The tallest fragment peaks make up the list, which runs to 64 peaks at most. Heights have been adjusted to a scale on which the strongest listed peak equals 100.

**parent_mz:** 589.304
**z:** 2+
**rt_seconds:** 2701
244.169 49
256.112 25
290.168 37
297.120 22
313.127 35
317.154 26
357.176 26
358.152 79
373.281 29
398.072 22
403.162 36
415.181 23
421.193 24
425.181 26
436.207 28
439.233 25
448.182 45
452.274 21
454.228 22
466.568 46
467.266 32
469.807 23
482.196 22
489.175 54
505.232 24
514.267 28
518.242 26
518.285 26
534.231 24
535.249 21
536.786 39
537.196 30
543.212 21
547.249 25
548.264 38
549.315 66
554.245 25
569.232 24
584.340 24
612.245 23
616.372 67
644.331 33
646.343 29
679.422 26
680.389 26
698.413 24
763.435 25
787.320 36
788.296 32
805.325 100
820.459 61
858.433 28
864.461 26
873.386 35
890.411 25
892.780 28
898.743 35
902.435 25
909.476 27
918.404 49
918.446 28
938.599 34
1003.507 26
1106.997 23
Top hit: [+57.0215]-HYGFNEILK, probability 35%; H[+57.0215]YGFNEILK, probability 30%
The peaks do not settle the modification site.
What each peak is (first sequence): y(3) (373.281), y(5) (616.372), y(6) (763.435), y(7) (820.459), b(2) (358.152), b(6) (805.325), b(6)²⁺ (403.162), b(7) (918.404), b(6)-H2O (787.320), b(6)-NH3 (788.296), a(7) (890.411), internal NEI (357.176), internal GFNE (448.182)

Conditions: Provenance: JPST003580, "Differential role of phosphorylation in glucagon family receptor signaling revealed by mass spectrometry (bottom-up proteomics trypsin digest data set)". The sample was sourced from Homo sapiens. Sample details: strain: FreeStyle 293-F; material: cells; treatment: vehicle (DMSO); time: 10 min. The peptides come from proteins digested with trypsin.